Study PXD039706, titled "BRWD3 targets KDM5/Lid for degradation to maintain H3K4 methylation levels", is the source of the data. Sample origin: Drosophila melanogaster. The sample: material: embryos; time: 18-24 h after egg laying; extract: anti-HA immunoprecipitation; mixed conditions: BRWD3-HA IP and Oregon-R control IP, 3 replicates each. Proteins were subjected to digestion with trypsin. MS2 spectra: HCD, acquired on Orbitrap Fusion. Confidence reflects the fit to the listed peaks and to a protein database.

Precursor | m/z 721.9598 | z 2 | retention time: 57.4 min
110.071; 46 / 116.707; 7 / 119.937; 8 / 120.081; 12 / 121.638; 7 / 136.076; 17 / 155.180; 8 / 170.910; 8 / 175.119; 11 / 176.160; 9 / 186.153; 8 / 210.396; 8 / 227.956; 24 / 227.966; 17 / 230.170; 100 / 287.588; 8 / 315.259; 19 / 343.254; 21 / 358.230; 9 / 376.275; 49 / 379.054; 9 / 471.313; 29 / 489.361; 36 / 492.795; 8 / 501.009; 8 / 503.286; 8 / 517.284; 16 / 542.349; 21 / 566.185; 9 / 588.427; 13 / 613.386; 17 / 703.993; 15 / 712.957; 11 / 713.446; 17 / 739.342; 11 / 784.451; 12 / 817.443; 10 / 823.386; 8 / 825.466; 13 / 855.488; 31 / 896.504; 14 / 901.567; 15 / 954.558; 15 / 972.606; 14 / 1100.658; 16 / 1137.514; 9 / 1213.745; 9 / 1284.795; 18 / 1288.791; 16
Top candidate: [TMT6plex]-LQAAGNAVIK[TMT6plex] (0.99)
Mods: a TMT 6/10/11-plex tag on the N-terminus and a TMT 6/10/11-plex tag on K10
Elemental formula: C59[13C]8H117N15[15N]2O17
Error: +1.9 ppm
Explained intensity: 53%
Bonds covered: 8 of 9
Taxon: Drosophila melanogaster
Peak annotations: 230.170 (tag ion), 376.275 (y1), 489.361 (y2), 855.488 (b7), 471.313 (b2), 542.349 (b3), 343.254 (b1), 315.259 (a1), 713.446 (precursor-17^2+), 613.386 (b4), 1100.658 (y9), 954.558 (b8), 901.567 (y7), 972.606 (y8), 588.427 (y3), 784.451 (b6), 712.957 (precursor-18^2+)